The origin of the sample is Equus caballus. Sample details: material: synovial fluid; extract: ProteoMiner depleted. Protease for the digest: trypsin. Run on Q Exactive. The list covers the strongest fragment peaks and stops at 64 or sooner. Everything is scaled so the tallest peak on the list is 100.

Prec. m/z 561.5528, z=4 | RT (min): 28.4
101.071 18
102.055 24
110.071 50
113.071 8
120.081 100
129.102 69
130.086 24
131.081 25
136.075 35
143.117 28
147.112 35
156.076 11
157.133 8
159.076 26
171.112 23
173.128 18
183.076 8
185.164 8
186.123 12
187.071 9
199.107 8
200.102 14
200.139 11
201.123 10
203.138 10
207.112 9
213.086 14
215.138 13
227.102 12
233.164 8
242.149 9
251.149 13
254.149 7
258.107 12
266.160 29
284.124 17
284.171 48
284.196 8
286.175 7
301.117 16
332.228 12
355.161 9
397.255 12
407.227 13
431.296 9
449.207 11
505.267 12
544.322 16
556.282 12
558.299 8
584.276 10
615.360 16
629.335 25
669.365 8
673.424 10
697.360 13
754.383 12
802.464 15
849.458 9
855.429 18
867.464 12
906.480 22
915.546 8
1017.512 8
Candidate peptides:
1) ASLSRNPELGLAQGSFAFIHK - 0.99
PTMs: none
Mass error: -1.7 ppm
Bonds covered: 10 of 20
Observed mass: 2242.182 Da
Order not fixed by the main ion series: A1-S2, L3-N6, P7-E8, L9-Q13, S15-F16
Interpreted peaks:
101.071: Q immonium
102.055: E immonium
110.071: H immonium
120.081: F immonium
129.102: y1-H2O+
130.086: y1-NH3+
131.081: a2+
143.117: int(LG-CO)
147.112: y1+
159.076: b2+
171.112: int(LG)
173.128: int(SL-CO)
199.107: int(PE-CO)
200.102: int(AQ)
201.123: int(SL)
227.102: int(PE)
242.149: int(GLA)
251.149: int(IH)
254.149: b3-H2O+
266.160: y2-H2O+
284.171: y2+
284.196: int(LGL)
397.255: y3+
544.322: y4+
615.360: y5+
629.335: b6+
669.365: b13++
849.458: y7+
855.429: b8+
906.480: y8+
1017.512: y9-NH3+